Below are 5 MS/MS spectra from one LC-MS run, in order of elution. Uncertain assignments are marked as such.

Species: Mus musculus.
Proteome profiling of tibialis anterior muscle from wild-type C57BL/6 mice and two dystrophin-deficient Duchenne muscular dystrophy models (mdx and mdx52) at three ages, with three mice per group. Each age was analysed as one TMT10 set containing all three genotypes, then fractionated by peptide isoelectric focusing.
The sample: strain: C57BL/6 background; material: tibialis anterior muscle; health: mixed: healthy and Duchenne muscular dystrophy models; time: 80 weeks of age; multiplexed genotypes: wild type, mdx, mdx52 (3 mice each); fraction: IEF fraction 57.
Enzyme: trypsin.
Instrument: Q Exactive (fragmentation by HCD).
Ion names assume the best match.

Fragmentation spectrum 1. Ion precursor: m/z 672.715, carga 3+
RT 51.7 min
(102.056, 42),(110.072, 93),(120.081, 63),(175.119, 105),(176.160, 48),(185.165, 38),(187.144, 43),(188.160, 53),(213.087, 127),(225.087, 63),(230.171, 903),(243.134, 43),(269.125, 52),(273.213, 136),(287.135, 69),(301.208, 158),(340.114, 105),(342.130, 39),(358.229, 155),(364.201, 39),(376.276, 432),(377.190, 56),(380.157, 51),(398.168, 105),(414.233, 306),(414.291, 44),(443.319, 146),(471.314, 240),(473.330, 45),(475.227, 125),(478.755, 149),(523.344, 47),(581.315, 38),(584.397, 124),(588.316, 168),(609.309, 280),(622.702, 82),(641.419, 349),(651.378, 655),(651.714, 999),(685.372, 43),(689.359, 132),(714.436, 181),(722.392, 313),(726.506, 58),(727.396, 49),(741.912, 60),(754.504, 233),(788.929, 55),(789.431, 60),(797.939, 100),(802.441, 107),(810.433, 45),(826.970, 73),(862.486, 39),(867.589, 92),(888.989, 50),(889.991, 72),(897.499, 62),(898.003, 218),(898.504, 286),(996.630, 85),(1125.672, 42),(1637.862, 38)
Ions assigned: 651.714 [p-CH4SO+++ iso1] | 230.171 [whole tag] | 651.378 [p-CH4SO+++] | 376.276 [y1] | 641.419 [b5] | 471.314 [b3] | 754.504 [b6] | 588.316 [y3] | 301.208 [b1] | 358.229 [b2] | 443.319 [a3] | 273.213 [a1] | 584.397 [b4] | 867.589 [b7] | 996.630 [b8] | 726.506 [a6] | 727.396 [y4-NH3] | 102.056 [immonium E] | 1125.672 [b9] | 364.201 [y4-NH3++]
Assignment: (tmt)-AGLLGLLEEM(ox)RD(-h2o)DK(tmt)
Estimated confidence: 45%
Next best: (tmt)-AGLLGLLEEM(ox)RDD(-h2o)K(tmt) (prob. 45%)

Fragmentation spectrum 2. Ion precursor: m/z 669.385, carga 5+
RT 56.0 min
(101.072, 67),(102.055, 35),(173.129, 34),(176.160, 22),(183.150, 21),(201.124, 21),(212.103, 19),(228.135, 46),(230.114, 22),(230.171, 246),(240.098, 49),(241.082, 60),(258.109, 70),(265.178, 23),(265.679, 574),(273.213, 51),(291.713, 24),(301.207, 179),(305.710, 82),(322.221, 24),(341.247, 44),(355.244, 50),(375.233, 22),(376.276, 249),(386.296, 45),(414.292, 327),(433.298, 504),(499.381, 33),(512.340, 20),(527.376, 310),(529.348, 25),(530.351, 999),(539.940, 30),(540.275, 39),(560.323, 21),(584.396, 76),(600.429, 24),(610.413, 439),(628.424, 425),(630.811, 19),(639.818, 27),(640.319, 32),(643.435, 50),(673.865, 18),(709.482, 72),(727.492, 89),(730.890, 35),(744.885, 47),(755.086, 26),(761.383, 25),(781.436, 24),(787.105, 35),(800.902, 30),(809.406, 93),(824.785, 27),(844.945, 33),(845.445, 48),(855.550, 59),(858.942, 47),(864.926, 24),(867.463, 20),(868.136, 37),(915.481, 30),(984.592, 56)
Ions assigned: 530.351 [y3] | 265.679 [y3++] | 433.298 [y2] | 610.413 [b4-H2O] | 628.424 [b4] | 414.292 [b2] | 527.376 [b3] | 376.276 [y1] | 230.171 [whole tag] | 301.207 [b1] | 727.492 [b5] | 709.482 [b5-H2O] | 258.109 [int(QE)] | 101.072 [immonium Q] | 855.550 [b6] | 984.592 [b7] | 273.213 [a1] | 643.435 [y4] | 240.098 [int(QE-H2O)] | 228.135 [int(VQ)] | 386.296 [a2] | 787.105 [y17+++] | 102.055 [immonium E] | 173.129 [int(TV-CO)] | 499.381 [a3] | 322.221 [y4++] | 600.429 [a4] | 230.114 [int(QE-CO)] | 201.124 [int(TV)] | 560.323 [y8++] | 512.340 [y3-H2O]
Assignment: (tmt)-ALLTVQEPPSFVK(tmt)EPEPLEVLPGK(tmt), carrying a calcium ion in place of two protons (+37.947 Da) at an undetermined site
Estimated confidence: 90%

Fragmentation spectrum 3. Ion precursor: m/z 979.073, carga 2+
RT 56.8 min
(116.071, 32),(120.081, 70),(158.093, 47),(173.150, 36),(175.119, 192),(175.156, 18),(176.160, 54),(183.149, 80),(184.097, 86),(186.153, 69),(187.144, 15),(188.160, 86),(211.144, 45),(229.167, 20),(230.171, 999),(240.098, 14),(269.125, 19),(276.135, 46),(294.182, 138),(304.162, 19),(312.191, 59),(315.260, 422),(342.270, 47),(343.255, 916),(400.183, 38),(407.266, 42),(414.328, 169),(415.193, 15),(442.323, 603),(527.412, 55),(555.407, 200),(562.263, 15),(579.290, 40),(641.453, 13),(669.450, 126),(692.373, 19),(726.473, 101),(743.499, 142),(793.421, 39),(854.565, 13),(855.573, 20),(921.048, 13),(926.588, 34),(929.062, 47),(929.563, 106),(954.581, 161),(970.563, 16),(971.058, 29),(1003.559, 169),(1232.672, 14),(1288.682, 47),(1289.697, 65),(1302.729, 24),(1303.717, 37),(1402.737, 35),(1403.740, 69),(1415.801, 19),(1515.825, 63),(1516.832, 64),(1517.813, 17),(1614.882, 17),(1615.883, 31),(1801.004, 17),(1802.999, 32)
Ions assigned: 230.171 [whole tag] | 343.255 [b1] | 442.323 [b2] | 315.260 [a1] | 555.407 [b3] | 175.119 [y1] | 1003.559 [y8] | 414.328 [a2] | 954.581 [b6] | 294.182 [int(PIT-H2O)] | 669.450 [b4] | 726.473 [b5] | 183.149 [int(PI-CO)] | 120.081 [immonium F] | 1516.832 [y12 iso1] | 1515.825 [y12] | 312.191 [int(PIT)] | 527.412 [a3] | 1288.682 [y10] | 158.093 [y1-NH3] | 276.135 [int(FQ)] | 211.144 [int(PI)] | 579.290 [y4] | 793.421 [y6] | 400.183 [int(NGK(succ))] | 1402.737 [y11] | 926.588 [a6] | 1615.883 [y13 iso1] | 971.058 [p-NH3++ iso1] | 692.373 [y5] | 304.162 [y2] | 1614.882 [y13] | 970.563 [p-NH3++] | 415.193 [y3-NH3] | 562.263 [y4-NH3] | 641.453 [a4]
Assignment: (tmt)-LVINGK(succ)PITIFQER
Estimated confidence: 90%
Calculated monoisotopic mass: 1956.1247 Da
Stretches of unproven order: P7-I8, F11-Q12

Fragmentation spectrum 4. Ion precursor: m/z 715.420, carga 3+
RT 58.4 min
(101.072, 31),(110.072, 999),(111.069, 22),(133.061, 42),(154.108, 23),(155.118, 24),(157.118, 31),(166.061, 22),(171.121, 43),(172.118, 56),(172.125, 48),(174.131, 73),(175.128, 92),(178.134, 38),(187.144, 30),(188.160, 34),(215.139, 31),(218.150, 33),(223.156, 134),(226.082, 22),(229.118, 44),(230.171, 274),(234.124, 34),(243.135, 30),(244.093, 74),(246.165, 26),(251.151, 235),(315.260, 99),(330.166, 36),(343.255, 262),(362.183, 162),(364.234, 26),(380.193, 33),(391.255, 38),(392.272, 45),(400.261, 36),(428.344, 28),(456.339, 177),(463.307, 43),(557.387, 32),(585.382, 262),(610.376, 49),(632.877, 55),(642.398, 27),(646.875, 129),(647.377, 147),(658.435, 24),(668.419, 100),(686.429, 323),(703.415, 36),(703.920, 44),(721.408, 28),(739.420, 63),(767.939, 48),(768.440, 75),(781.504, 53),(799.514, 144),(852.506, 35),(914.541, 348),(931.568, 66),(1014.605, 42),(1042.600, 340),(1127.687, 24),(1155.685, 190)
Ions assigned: 110.072 [immonium H] | 914.541 [b6] | 1042.600 [b7] | 686.429 [b4] | 230.171 [whole tag] | 343.255 [b1] | 585.382 [b3] | 251.151 [int(LH)] | 1155.685 [b8] | 456.339 [b2] | 362.183 [int(HLE-H2O)] | 647.377 [b9++ iso1] | 799.514 [b5] | 223.156 [int(LH-CO)] | 646.875 [b9++] | 668.419 [b4-H2O] | 315.260 [a1] | 768.440 [b11++ iso1] | 244.093 [int(DQ)] | 739.420 [y4] | 781.504 [b5-H2O] | 610.376 [y3] | 767.939 [b11++] | 229.118 [int(ID)] | 703.920 [b10++ iso1] | 1014.605 [a7] | 703.415 [b10++] | 330.166 [int(TID)] | 852.506 [y5] | 380.193 [int(HLE)] | 557.387 [a3] | 215.139 [int(TI)] | 101.072 [immonium Q] | 187.144 [int(TI-CO)] | 243.135 [int(LE)] | 721.408 [y4-H2O] | 428.344 [a2] | 364.234 [int(LHL)] | 1127.687 [a8] | 658.435 [a4]
Assignment: (tmt)-LLETIDQLHLEYAK(tmt)
Estimated confidence: 75%

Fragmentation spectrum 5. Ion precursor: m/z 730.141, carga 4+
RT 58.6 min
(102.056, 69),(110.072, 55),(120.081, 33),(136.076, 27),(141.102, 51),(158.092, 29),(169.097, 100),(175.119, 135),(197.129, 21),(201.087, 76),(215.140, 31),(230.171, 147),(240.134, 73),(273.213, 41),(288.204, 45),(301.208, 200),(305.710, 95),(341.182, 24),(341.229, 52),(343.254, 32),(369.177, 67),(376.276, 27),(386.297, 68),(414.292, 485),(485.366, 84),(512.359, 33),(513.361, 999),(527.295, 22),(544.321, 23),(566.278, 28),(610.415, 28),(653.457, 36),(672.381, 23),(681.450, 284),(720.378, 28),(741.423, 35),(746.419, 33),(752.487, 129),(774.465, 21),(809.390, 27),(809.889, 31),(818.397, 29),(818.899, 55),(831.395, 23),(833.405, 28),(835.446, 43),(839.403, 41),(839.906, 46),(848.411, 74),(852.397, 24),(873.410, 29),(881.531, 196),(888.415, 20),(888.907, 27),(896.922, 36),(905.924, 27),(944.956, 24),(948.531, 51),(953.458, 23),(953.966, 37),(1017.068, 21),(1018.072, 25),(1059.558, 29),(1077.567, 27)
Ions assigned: 513.361 [b3] | 414.292 [b2] | 681.450 [b5] | 301.208 [b1] | 881.531 [b7] | 230.171 [whole tag] | 175.119 [y1] | 752.487 [b6] | 169.097 [int(PA)] | 485.366 [a3] | 201.087 [int(AE)] | 848.411 [y14++] | 240.134 [int(PAA)] | 102.056 [immonium E] | 386.297 [a2] | 369.177 [int(PAAE)] | 110.072 [immonium H] | 948.531 [y7] | 141.102 [int(PA-CO)] | 839.906 [y14-NH3++] | 835.446 [y6] | 273.213 [a1] | 839.403 [y14-H2O++] | 953.966 [y16-NH3++] | 653.457 [a5] | 896.922 [y15-H2O++] | 158.092 [y1-NH3] | 610.415 [b4] | 136.076 [immonium Y] | 905.924 [y15++] | 544.321 [y4] | 953.458 [y16-H2O++] | 672.381 [y5] | 527.295 [y4-NH3] | 197.129 [int(VP)]
Assignment: (tmt)-ALVPAAELLDSGVISHELYQQLQR with a potassium ion in place of a proton (+37.956 Da); the site is not settled
Estimated confidence: 90%